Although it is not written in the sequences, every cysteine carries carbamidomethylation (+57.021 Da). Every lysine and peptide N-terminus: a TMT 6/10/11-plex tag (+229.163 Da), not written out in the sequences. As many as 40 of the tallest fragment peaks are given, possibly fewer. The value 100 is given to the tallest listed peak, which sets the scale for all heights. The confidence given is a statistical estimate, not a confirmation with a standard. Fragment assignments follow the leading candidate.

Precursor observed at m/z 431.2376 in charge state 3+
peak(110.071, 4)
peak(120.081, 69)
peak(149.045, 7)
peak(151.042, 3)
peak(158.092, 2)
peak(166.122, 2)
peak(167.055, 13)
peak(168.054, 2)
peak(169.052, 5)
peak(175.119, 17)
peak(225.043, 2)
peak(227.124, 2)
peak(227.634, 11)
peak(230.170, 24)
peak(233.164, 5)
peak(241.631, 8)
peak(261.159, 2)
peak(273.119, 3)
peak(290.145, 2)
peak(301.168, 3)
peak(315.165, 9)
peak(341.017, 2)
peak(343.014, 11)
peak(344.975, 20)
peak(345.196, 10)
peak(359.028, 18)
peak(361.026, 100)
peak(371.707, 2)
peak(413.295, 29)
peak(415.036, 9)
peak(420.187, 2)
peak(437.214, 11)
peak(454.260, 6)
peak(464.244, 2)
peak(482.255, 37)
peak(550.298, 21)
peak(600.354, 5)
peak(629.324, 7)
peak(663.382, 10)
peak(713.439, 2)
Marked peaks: 175.119 is y1; 290.145 is y2; 437.214 is y3; 550.298 is y4; 663.382 is y5; 345.196 is b1; 482.255 is b2; 241.631 is b2^2; 629.324 is b3; 315.165 is b3^2; 371.707 is b4^2; 158.092 is y1-17; 273.119 is y2-17; 420.187 is y3-17; 464.244 is b2-18; 454.260 is a2; 233.164 is int FL-28; 261.159 is int FL; 110.071 is Imm-H; 120.081 is Imm-F; 230.170 is whole tag
Assignment: DHFLLFDR
Confidence in the match: secure
Modifications: only the fixed ones; Chemical formula: C58[13C]4H91N14[15N]O15; Error: -1.1 ppm; Matched intensity: 51%; Observed mass: 1290.691 Da; Residues the ladder does not order: none

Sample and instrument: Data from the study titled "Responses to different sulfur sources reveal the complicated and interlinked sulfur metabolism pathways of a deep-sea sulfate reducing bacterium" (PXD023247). Organism: Oceanidesulfovibrio marinus. Conditions of this sample: run type: fraction series; strain: CS1; material: cells. The digesting enzyme was trypsin. Acquisition: HCD on Q Exactive Plus.